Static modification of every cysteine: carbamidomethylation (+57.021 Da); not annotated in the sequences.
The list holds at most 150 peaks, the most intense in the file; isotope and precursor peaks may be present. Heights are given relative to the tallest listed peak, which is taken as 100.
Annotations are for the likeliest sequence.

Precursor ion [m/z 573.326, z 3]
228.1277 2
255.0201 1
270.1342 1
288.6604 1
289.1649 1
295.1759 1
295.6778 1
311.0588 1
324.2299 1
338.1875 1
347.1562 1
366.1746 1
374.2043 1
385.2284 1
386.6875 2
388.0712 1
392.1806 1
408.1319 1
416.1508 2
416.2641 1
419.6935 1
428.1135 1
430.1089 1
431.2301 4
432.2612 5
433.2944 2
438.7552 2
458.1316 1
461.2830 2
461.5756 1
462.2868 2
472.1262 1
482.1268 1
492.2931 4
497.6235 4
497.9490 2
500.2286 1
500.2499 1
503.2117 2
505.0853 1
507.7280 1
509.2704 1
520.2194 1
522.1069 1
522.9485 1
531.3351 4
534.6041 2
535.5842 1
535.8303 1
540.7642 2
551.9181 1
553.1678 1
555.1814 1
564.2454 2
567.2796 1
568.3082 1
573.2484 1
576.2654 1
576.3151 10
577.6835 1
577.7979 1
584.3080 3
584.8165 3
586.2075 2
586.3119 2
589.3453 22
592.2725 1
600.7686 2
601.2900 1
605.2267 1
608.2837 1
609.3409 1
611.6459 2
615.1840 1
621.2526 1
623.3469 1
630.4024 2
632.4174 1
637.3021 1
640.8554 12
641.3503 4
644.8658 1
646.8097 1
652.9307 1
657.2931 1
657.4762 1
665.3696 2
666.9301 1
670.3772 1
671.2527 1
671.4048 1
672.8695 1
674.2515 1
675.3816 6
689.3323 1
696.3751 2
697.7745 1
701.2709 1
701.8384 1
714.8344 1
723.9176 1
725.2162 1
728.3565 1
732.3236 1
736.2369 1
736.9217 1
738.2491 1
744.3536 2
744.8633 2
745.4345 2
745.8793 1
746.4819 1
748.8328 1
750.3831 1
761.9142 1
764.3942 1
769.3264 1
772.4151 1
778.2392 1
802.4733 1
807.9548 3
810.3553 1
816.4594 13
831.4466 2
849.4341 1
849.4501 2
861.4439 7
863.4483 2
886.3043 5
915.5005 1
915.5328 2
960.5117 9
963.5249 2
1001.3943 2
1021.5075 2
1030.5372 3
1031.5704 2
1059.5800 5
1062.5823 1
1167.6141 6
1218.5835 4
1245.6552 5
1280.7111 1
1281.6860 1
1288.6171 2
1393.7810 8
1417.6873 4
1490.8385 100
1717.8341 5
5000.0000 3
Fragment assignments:
* 432.2612 = y3
* 531.3351 = y4
* 630.4024 = y5
* 745.4345 = y6
* 816.4594 = y7
* 915.5328 = y8
* 1030.5372 = y9
* 1167.6141 = y10
* 584.3080 = y10(2+)
* 1280.7111 = y11
* 640.8554 = y11(2+)
* 1393.7810 = y12
* 1490.8385 = y13
* 802.4733 = y14(2+)
* 736.9217 = y13-H2O(2+)
* 324.2299 = int. IPI
* 366.1746 = int. LHD
* 500.2499 = int. DVVW
* 576.3151 = int. PILHD
* 675.3816 = int. PILHDV
Ranking:
- NIPILHDVADVVWVK (99%)
Calculated monoisotopic mass: 1716.9563 Da; Precursor neutral mass: 1716.956 Da

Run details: Organism(s): Adineta vaga. The enzyme used for digestion was trypsin. MS instrument: timsTOF Pro.